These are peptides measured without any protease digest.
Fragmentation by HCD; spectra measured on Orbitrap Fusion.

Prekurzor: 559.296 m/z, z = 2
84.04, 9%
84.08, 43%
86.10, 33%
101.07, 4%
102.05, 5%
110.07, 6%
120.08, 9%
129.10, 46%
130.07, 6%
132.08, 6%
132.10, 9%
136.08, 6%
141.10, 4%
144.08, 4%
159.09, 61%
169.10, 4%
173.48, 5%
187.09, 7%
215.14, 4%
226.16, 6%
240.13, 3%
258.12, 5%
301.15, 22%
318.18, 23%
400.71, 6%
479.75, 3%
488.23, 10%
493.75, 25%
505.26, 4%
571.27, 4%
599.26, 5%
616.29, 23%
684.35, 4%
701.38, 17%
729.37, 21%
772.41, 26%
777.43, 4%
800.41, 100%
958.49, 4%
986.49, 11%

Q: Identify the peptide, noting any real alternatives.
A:
1. RMAEQLAWL: very strong

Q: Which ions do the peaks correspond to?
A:
mz,ion
800.41,b7
159.09,imm(W)
86.10,imm(L/I)
772.41,a7
493.75,b8++
616.29,b5
318.18,y2
729.37,b6
701.38,a6
986.49,b8
488.23,b4
84.04,imm(E-H2O)
132.10,y1
400.71,b7++
258.12,internal AW
102.05,imm(E)
599.26,b5-NH3
101.07,imm(Q)
958.49,a8

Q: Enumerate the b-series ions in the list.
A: b4, b5, b6, b7 and b8.

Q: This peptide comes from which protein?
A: Transcription factor IIIB 50 kDa subunit (BRF2, Q9HAW0), residues 275 to 283.